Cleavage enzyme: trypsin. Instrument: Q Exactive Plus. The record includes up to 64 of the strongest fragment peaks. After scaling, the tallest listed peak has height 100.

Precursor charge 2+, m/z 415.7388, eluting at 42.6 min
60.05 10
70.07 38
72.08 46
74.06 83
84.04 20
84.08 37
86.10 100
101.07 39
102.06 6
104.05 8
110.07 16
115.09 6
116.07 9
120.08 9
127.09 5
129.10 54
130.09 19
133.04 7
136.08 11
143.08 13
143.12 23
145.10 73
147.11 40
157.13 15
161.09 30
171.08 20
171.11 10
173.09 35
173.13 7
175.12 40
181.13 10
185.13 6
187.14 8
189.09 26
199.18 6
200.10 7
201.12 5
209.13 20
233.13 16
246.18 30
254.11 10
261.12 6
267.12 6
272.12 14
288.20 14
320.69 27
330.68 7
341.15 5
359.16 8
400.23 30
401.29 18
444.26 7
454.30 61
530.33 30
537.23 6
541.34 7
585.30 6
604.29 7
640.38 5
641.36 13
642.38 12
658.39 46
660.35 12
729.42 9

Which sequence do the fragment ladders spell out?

For the precursor at m/z 415.7388 in charge state 2+, the neutral mass is 829.463 Da.

y series (read from the C-terminus; start 19.018, water plus a proton):
y1 175.12: +156.10 = R
y2 288.20: +113.08 = L/I
y3 401.29: +113.09 = L/I
y4 530.33: +129.04 = E
y5 658.39: +128.06 = Q
y6 729.42: +71.03 = A
Gap from the last y ion to MH+: 101.05 = T

matched_peptide = TAQEILR; calculated_mass = 829.466 Da. The steps do not tell L from I, so the letters chosen there are not shown by the ladders.

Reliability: 99%
Annotation:
| m/z | ion |
|---|---|
| 74.06 | a1 |
| 84.04 | imm(E-H2O) |
| 86.10 | imm(L/I) |
| 101.07 | imm(Q) |
| 102.06 | imm(E) |
| 145.10 | a2 |
| 173.09 | b2 |
| 175.12 | y1 |
| 288.20 | y2 |
| 320.69 | y5-H2O^2+ |
| 401.29 | y3 |
| 530.33 | y4 |
| 640.38 | y5-H2O |
| 641.36 | y5-NH3 |
| 658.39 | y5 |
| 729.42 | y6 |